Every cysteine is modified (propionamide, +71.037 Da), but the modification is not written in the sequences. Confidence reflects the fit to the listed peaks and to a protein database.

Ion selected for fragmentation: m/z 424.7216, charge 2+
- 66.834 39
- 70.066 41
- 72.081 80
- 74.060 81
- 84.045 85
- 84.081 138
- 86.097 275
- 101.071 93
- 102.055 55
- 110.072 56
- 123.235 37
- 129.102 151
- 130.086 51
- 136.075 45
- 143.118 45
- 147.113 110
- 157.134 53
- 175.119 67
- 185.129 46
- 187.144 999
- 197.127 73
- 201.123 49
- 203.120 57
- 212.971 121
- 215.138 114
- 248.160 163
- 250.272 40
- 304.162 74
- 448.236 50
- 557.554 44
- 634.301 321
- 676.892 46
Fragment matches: y1 at 147.11 | y2 at 248.16 | y4 at 448.24 | y6 at 634.30 | b2 at 215.14 | y1-H2O at 129.10 | y1-NH3 at 130.09 | b2-H2O at 197.13 | a1 at 74.06 | a2 at 187.14 | Imm-E-H2O at 84.05 | Imm-K-NH3 at 84.08 | Imm-L/I at 86.10 | Imm-E at 102.06
Putative peptide: TLGEAETK - high
Modified residues: none
Elemental formula: C35H61N9O15
Monoisotopic mass: 847.4287 Da
Explained intensity: 72%
Cleavages seen: 4 of 7
Protein: MYB binding protein 1a (MYBBP1A, E1BKX3)
Order not fixed by the main ion series: T1-L2, G3-E4, A5-E6

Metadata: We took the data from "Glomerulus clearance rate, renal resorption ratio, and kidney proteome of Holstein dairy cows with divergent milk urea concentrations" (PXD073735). The sample comes from Bos taurus. Recorded for this sample: strain: German Holstein; material: kidney cortex and medulla; medium: total mixed ration, 15% crude protein. The proteins were cleaved with trypsin. Instrument: Q Exactive HF.